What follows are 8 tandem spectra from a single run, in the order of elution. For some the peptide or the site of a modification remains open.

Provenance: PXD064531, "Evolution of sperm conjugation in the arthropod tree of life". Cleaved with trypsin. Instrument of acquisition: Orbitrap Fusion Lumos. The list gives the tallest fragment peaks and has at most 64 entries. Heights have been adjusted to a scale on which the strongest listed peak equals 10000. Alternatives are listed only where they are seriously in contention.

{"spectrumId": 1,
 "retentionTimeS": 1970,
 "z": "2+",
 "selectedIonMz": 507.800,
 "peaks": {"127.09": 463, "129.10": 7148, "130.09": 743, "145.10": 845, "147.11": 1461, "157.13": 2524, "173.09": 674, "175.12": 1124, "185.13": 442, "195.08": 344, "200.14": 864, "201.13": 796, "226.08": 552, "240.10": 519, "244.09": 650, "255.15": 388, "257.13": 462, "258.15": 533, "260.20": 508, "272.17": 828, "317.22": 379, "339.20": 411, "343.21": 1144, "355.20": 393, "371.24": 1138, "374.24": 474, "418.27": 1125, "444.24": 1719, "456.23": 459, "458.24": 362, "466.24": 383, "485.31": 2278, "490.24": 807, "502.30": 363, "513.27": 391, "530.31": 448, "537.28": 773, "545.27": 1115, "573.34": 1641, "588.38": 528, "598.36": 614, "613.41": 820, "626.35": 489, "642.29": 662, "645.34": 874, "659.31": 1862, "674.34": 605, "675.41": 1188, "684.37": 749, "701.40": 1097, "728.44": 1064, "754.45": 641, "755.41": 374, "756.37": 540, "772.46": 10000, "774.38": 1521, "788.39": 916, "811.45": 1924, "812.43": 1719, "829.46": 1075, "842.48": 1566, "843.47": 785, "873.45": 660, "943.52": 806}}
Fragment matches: 129.10: y1-H2O, 130.09: y1-NH3, 147.11: y1, 258.15: internal SGI, 260.20: y2, 317.22: y3, 355.20: internal PSGI, 418.27: y4, 466.24: b5-H2O, 513.27: internal PSGITG, 588.38: y6, 675.41: y7, 754.45: y8-H2O, 755.41: b8, 772.46: y8
Top candidate: (cam)-GKPSGITGLK, 0.60; alternatively GK(cam)PSGITGLK, 0.15
Localization is not certain.

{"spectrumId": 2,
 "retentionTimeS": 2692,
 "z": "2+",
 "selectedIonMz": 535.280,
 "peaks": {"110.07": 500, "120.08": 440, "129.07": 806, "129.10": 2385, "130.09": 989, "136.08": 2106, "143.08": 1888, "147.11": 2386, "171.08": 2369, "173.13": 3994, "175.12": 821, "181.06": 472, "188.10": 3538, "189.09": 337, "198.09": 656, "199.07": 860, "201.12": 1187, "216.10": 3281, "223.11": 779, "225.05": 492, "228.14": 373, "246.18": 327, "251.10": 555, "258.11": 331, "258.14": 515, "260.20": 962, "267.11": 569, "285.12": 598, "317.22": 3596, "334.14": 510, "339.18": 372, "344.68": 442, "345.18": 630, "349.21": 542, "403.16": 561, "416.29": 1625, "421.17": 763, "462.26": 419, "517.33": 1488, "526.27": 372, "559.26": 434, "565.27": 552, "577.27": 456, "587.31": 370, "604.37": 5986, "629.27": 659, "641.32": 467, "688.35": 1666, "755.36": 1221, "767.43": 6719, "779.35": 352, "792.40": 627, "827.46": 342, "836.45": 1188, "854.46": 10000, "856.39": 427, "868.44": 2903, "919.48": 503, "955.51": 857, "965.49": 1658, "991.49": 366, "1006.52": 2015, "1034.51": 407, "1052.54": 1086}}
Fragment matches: 129.10: y1-H2O, 130.09: y1-NH3, 136.08: imm. Y, 147.11: y1, 173.13: a2, 201.12: b2, 349.21: y3, 526.27: precursor-NH3(2+), 641.32: y5, 755.36: y6, 868.44: y7
Top candidate: TVLNYETTK at M+1, 0.70

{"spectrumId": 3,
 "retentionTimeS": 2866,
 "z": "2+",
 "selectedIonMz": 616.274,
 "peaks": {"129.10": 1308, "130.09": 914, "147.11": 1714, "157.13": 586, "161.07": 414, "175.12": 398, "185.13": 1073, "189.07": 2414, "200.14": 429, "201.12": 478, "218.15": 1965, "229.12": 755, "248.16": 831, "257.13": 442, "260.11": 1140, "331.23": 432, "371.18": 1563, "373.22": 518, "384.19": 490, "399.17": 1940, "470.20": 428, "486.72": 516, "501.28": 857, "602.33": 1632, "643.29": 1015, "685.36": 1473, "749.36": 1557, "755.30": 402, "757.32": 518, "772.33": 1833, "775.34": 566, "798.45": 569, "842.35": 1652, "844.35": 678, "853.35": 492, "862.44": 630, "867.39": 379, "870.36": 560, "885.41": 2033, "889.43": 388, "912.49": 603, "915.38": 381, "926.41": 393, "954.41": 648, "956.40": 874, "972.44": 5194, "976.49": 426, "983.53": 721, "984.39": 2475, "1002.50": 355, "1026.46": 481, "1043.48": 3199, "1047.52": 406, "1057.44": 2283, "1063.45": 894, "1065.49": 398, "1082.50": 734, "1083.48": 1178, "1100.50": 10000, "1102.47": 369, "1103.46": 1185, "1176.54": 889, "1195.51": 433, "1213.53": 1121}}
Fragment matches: 129.10: y1-H2O, 130.09: y1-NH3, 147.11: y1, 161.07: a2, 189.07: b2, 201.12: internal SL, 248.16: y2, 260.11: b3, 486.72: y8(2+), 755.30: y6-NH3, 772.33: y6, 842.35: a8, 867.39: y7-H2O, 870.36: b8, 885.41: y7, 956.40: a9, 972.44: y8, 984.39: b9, 1026.46: y9-NH3, 1043.48: y9, 1082.50: y10-H2O, 1083.48: y10-NH3, 1100.50: y10
Top candidate: MGASLEC(cam)VNTK and a sodium ion in place of a proton (+21.982 Da), position not fixed by the fragments, 0.90

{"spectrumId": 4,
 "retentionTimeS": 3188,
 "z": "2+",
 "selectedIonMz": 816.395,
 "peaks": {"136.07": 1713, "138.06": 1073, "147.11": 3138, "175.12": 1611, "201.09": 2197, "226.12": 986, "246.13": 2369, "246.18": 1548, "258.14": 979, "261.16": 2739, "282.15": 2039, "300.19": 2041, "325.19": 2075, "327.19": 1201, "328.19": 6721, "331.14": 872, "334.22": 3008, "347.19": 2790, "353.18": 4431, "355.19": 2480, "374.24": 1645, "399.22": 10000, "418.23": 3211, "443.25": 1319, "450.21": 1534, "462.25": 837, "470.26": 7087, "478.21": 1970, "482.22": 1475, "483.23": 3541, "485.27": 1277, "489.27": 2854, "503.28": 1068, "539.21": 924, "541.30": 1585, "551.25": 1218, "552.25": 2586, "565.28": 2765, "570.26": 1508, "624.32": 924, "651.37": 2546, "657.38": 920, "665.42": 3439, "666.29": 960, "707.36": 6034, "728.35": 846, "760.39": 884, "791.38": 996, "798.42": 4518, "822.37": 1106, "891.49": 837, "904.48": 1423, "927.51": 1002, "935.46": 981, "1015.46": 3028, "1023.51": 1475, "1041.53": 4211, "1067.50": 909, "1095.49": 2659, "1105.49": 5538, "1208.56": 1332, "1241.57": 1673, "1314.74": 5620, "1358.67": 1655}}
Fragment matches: 147.11: y1, 246.13: a2, 261.16: y2, 331.14: b3, 1067.50: a10, 1095.49: b10, 1208.56: b11, 1358.67: y12
Top candidate: C(cam)IGVAEH(cam)DVGIYNK, 0.35

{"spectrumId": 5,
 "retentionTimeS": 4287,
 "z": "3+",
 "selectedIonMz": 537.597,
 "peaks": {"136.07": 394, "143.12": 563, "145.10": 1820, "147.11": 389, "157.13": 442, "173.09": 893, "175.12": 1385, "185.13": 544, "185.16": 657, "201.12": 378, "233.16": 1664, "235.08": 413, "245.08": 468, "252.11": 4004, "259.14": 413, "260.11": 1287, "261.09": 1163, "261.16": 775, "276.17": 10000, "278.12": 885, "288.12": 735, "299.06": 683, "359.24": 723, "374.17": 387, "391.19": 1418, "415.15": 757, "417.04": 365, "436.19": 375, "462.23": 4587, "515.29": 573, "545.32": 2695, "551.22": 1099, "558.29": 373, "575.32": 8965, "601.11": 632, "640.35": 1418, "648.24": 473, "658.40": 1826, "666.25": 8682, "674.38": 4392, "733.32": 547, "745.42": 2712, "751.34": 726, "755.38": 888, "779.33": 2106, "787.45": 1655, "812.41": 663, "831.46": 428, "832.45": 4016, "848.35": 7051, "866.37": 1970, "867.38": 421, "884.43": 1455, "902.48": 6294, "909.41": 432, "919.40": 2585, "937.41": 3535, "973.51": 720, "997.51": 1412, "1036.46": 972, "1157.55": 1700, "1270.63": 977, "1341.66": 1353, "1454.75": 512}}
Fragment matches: nothing assigned
Top candidate: no peptide assigned

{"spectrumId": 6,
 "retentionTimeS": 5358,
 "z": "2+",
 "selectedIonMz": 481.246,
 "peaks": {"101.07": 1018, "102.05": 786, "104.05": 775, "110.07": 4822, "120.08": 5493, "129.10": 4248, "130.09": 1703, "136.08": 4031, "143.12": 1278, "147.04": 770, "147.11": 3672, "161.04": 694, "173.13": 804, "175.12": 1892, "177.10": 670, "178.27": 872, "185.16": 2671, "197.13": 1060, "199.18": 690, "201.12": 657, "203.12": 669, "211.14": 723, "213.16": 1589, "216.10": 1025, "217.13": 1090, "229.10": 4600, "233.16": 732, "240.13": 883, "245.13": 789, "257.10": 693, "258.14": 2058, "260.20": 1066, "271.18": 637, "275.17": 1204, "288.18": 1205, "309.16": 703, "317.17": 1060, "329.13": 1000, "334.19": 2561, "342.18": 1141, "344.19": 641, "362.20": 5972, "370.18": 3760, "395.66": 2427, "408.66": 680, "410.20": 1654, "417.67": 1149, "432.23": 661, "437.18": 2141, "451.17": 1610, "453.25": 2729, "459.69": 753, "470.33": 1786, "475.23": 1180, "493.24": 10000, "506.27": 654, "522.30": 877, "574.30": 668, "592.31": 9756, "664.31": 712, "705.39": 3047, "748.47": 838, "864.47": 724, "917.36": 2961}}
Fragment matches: 101.07: imm. Q, 104.05: imm. M, 129.10: y1-H2O, 130.09: y1-NH3, 147.11: y1, 185.16: internal IV-CO, 213.16: internal IV, 216.10: internal SQ, 229.10: a2, 257.10: b2, 258.14: y2-NH3, 275.17: y2, 342.18: a3, 344.19: y3-H2O, 362.20: y3, 370.18: b3, 475.23: y4-H2O, 493.24: y4, 574.30: y5-H2O, 592.31: y5, 705.39: y6
Top candidate: C(pyrocam)IIVMSQK, 0.75

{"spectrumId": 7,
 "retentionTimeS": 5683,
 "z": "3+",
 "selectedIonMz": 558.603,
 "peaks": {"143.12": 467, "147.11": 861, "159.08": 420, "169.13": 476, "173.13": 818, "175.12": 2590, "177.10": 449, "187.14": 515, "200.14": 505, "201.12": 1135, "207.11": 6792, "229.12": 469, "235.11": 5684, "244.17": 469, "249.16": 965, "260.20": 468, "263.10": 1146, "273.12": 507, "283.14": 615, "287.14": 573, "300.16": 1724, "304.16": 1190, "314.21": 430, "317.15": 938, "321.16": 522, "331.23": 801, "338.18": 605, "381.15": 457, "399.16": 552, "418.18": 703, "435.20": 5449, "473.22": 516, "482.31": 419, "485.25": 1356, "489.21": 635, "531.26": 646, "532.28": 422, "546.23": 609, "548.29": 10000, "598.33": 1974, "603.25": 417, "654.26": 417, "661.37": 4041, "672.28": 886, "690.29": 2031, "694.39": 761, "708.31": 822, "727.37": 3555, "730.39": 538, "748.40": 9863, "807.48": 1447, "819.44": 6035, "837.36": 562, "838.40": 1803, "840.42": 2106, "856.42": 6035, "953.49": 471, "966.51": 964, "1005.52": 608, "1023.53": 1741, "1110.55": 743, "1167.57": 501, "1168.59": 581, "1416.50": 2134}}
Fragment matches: 159.08: internal GT, 173.13: internal SL-CO, 175.12: y1, 201.12: internal SL, 207.11: a2, 235.11: b2, 273.12: internal GGGT, 287.14: y2-NH3, 304.16: y2, 314.21: internal SLL, 418.18: y3-NH3, 435.20: y3, 489.21: b6-H2O, 531.26: y4-NH3, 546.23: b7-H2O, 548.29: y4, 661.37: y5, 690.29: b9-H2O, 730.39: y6-H2O, 748.40: y6, 819.44: y7, 837.36: b10-H2O, 966.51: y8, 1005.52: y9-H2O, 1023.53: y9
Top candidate: SFGGGTGSGFASLLMER, 0.99

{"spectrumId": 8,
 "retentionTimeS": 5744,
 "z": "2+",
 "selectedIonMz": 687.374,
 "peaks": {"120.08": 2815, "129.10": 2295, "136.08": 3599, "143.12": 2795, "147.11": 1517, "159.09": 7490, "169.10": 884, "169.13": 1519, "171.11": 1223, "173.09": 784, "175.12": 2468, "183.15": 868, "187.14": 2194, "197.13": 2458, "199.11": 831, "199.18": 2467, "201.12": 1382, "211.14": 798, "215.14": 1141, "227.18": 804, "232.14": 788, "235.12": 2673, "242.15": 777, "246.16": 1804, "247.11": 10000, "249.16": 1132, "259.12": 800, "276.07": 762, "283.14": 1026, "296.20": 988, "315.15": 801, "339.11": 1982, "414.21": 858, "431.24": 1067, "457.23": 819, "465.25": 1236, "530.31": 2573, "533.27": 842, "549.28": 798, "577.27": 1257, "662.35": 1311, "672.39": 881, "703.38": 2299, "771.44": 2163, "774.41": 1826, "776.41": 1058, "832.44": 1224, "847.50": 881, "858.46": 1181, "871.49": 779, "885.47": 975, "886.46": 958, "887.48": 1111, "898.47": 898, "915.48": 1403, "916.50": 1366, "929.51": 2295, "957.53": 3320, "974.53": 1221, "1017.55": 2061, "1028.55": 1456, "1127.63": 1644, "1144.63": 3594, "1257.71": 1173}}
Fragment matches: 143.12: a2, 159.09: imm. W, 171.11: b2, 242.15: internal GAL, 247.11: y2, 296.20: internal PVV, 315.15: internal WGA, 414.21: b4, 431.24: internal PHPV, 465.25: b9(2+), 530.31: internal PHPVV, 776.41: y7, 832.44: b8, 929.51: b9, 1017.55: y10, 1028.55: b10, 1127.63: b11
Top candidate: AVWGALPHPVVPM, 0.99